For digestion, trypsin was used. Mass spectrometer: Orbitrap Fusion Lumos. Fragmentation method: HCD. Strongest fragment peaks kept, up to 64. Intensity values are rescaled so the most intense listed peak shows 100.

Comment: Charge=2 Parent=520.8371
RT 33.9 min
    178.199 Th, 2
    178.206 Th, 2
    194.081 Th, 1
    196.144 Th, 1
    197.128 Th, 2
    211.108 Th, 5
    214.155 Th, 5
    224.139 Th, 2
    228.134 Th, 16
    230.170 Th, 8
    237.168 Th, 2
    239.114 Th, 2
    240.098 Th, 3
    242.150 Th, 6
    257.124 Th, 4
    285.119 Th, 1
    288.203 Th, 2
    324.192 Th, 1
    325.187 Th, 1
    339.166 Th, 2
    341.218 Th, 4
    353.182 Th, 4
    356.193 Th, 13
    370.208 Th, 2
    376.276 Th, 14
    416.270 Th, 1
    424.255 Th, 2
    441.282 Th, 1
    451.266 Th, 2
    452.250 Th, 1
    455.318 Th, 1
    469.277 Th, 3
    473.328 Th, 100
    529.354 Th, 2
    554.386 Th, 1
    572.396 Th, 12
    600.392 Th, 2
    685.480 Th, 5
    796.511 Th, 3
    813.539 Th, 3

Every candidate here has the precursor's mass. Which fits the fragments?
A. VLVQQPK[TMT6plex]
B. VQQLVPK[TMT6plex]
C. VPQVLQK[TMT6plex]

B fits best. The matched b and y ions number 2 for A, 8 for B and 4 for C.

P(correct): 0.99
Annotated peaks:
ion	m/z
y1	376.276
y2	473.328
y3	572.396
y4	685.480
y5	813.539
b2	228.134
b3	356.193
b4	469.277
y2-H2O	455.318
y3-H2O	554.386
y5-NH3	796.511
b2-NH3	211.108
b3-NH3	339.166
b4-H2O	451.266
b4-NH3	452.250
a4	441.282
internal VP	197.128
internal QL-CO	214.155
internal QL	242.150
internal QQ	257.124
internal QLV	341.218
internal QQL	370.208
cleaved tag	230.170